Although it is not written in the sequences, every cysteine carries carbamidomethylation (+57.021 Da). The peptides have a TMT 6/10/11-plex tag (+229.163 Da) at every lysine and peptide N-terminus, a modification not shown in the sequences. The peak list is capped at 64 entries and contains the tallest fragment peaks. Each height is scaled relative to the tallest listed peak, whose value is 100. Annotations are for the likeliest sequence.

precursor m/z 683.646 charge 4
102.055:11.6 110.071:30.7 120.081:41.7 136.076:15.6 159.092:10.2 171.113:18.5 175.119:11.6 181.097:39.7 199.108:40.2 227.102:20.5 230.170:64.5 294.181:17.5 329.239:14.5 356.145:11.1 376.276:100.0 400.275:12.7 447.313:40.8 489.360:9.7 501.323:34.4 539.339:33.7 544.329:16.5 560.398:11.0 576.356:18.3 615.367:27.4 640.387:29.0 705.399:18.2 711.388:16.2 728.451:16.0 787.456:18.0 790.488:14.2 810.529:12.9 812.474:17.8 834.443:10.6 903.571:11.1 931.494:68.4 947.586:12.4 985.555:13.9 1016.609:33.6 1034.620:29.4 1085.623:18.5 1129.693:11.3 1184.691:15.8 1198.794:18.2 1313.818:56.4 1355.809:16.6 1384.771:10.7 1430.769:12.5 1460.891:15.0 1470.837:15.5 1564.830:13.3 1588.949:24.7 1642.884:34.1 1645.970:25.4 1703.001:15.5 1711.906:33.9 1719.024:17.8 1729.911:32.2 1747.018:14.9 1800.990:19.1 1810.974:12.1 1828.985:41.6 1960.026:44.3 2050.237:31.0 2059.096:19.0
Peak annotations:
ion	m/z
y1	376.276
y2	539.339
y3	640.387
y4	787.456
y6	985.555
b3	544.329
b4	615.367
b5	728.451
b7	1198.794
b8	1313.818
b9	1460.891
b10	1588.949
b11	1645.970
b12	1747.018
y15-H2O++	1085.623
a12	1719.024
imm. F	120.081
imm. Y	136.076
whole tag	230.170
Top candidate: SVQALIKDFQGTPTFTYK (99%)
Formula: C119[13C]12H206N25[15N]3O34
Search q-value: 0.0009

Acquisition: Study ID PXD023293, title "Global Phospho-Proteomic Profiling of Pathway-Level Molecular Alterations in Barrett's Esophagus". The sample comes from Homo sapiens. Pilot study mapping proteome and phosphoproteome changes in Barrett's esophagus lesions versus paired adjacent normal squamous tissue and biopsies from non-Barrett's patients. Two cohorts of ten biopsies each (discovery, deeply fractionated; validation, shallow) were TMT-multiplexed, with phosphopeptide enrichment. Sample conditions: material: esophageal biopsy; multiplexed: Barrett's esophagus, paired adjacent normal and non-Barrett's control biopsies. Digested with trypsin. Instrument | Q Exactive HF-X. Charge deconvolution was applied to those fragments whose charge was readable.